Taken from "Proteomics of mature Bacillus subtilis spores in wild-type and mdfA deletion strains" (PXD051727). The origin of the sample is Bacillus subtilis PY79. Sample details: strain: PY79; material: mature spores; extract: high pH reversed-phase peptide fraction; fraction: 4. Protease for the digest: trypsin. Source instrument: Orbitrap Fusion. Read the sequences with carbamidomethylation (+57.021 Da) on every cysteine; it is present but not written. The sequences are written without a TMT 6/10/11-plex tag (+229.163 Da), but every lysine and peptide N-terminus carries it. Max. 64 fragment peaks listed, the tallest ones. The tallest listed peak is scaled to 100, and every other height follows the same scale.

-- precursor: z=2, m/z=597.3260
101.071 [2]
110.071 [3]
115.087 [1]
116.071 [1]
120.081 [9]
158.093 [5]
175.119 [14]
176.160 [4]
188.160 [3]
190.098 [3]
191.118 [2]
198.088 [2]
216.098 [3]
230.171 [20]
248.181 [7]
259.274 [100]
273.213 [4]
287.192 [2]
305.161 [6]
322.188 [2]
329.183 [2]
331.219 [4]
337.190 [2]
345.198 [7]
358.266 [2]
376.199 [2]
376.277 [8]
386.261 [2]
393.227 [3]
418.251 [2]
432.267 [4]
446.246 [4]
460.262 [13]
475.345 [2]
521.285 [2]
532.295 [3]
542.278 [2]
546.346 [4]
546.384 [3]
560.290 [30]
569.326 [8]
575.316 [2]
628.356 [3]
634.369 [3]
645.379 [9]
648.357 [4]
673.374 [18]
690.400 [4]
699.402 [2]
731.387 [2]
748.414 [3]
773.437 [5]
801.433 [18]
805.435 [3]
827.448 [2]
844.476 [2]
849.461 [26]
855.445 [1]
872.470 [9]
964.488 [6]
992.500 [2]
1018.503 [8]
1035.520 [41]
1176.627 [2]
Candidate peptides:
1. DTNLQAFR, 99%
Mods: only the fixed ones
Molecular formula: C49[13C]4H85N14[15N]O16
Precursor error: -2.4 ppm
Intensity explained: 44%
Bonds covered: 7 of 7
Protein match: Succinate dehydrogenase iron-sulfur subunit (sdhB, P08066)
Species: Bacillus subtilis
Order not fixed by the main ion series: none
Ions assigned: 101.07 [immonium Q] | 120.08 [immonium F] | 158.09 [y(1)-NH3] | 175.12 [y(1)] | 230.17 [tag ion] | 305.16 [y(2)-NH3] | 322.19 [y(2)] | 329.18 [int. TNL] | 345.20 [b(1)] | 376.20 [y(3)-NH3] | 393.23 [y(3)] | 418.25 [a(2)] | 446.25 [b(2)] | 521.29 [y(4)] | 532.30 [a(3)] | 542.28 [b(3)-H2O] | 560.29 [b(3)] | 634.37 [y(5)] | 645.38 [a(4)] | 673.37 [b(4)] | 731.39 [y(6)-NH3] | 748.41 [y(6)] | 773.44 [a(5)] | 801.43 [b(5)] | 844.48 [a(6)] | 849.46 [y(7)] | 855.45 [b(6)-NH3] | 872.47 [b(6)]